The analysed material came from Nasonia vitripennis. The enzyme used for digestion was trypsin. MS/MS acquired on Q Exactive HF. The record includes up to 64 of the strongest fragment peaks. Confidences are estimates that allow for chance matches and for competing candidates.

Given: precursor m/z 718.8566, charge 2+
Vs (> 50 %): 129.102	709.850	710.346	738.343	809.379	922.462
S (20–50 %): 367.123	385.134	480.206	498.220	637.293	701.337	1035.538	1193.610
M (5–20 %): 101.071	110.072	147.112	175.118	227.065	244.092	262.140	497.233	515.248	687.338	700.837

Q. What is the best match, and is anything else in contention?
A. QDGTLLATSC[+57.0215]KDK, almost certain, 99%

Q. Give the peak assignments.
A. a1 = 101.07 | y1-H2O = 129.10 | y1 = 147.11 | b2-NH3 = 227.07 | b2 = 244.09 | y2 = 262.14 | b4-NH3 = 385.13 | b5-H2O = 497.23 | b5-NH3 = 498.22 | b5 = 515.25 | y5 = 637.29 | p-H2O++ = 709.85 | p-NH3++ = 710.35 | y6 = 738.34 | y7 = 809.38 | y8 = 922.46 | y9 = 1035.54 | y11 = 1193.61

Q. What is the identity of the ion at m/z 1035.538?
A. m/z 1035.538 is labelled y9, which refers to the last 9 residues (LLATSCKDK), charge 1+.

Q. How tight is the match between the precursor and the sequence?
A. The deviation from the calculated m/z of 718.8561 is +0.7 ppm.

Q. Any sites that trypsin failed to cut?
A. Uncut after K11; total 1.

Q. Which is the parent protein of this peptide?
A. Coronin (A0A7M7HA28), residues 181 to 193 (other genes whose proteins hold it: 3).